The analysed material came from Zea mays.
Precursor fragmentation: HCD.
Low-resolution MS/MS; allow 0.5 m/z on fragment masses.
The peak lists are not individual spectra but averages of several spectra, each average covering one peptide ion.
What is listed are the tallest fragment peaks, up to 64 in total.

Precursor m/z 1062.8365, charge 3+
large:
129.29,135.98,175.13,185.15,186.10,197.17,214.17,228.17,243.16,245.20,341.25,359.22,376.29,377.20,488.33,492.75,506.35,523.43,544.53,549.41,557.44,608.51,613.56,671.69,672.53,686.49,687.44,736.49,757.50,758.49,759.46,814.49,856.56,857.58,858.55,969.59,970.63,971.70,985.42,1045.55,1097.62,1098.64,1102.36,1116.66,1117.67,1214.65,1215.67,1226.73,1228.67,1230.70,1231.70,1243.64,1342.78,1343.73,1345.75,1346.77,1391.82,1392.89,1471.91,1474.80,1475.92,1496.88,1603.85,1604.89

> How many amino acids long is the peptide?
Peptide length = 29 residues.

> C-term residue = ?
Residue: arginine (R).

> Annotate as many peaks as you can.
y7 = 757.50, y9 = 969.59, y8 = 856.56, y6 = 686.49, y8 isotope = 857.58, y9 isotope = 970.63, y5 = 523.43, y6 isotope = 687.44, y4 = 376.29, y10 = 1116.66, y12 = 1345.75, b13 = 1342.78, y4-NH3 = 359.22, y11 = 1230.70, y12 isotope = 1346.77, y10 isotope = 1117.67, y13 isotope = 1475.92, y14 = 1603.85, y13 = 1474.80, b2 = 129.29, b12 = 1243.64, y1 = 175.13, y5-NH3 = 506.35, y2-NH3 = 245.20

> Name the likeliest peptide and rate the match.
GAPFNSC(cam)HASTIVQIEEDNFLVAYFGGSR
Reliability: 99%
Alternatives: none in contention

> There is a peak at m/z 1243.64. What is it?
m/z 1243.64: b12, the first 12 residues (GAPFNSCHASTI), charge 1+.

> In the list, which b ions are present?
b2, b12 and b13.

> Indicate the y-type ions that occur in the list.
y1, y4, y5, y6, y7, y8, y9, y10, y11, y12, y13 and y14.